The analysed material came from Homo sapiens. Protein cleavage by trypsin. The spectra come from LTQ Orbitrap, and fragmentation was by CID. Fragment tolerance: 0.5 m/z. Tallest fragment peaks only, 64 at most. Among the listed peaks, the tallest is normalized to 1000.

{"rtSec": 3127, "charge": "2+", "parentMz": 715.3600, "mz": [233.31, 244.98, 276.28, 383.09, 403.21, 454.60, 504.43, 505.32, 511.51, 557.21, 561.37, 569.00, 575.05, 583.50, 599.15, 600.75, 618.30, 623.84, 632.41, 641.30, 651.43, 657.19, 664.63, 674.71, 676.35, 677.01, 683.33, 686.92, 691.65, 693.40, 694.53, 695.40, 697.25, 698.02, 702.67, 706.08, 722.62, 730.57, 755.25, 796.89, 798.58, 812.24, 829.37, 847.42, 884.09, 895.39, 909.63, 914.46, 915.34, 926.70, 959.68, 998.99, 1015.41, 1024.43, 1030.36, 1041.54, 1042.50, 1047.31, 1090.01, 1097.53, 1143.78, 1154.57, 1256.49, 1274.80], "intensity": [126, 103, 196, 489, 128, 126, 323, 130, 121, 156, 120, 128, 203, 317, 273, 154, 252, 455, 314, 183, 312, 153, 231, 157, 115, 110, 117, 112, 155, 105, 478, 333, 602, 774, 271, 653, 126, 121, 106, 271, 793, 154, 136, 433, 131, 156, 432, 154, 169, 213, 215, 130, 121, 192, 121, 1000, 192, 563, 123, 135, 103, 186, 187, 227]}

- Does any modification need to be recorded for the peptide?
  No, nothing to report.

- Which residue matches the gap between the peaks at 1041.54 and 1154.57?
  The difference is 113.03, which corresponds to leucine or isoleucine (L/I), residue mass 113.08.

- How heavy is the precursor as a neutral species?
  Applying (m/z − 1.00728) × 2 yields 1428.705 Da.

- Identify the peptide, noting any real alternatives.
  GAFIDQSQSLNIH (secure, 99%)

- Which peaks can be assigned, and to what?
  276.28: b3
383.09: y3
504.43: b5
505.32: b5 M+1
583.50: y5
632.41: b6
651.43: y11^2
686.92: y12^2
693.40: y6-H2O
706.08: parent-H2O^2
798.58: y7
829.37: b8-H2O
847.42: b8
926.70: y8
1041.54: y9
1042.50: y9 M+1
1143.78: b11-H2O
1154.57: y10
1274.80: b12

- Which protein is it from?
  Ribonucleoside-diphosphate reductase large subunit (RRM1, P23921), residues 699 to 711.

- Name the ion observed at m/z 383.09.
  The peak at m/z 383.09 is y3: the last 3 residues (NIH), charge 1+.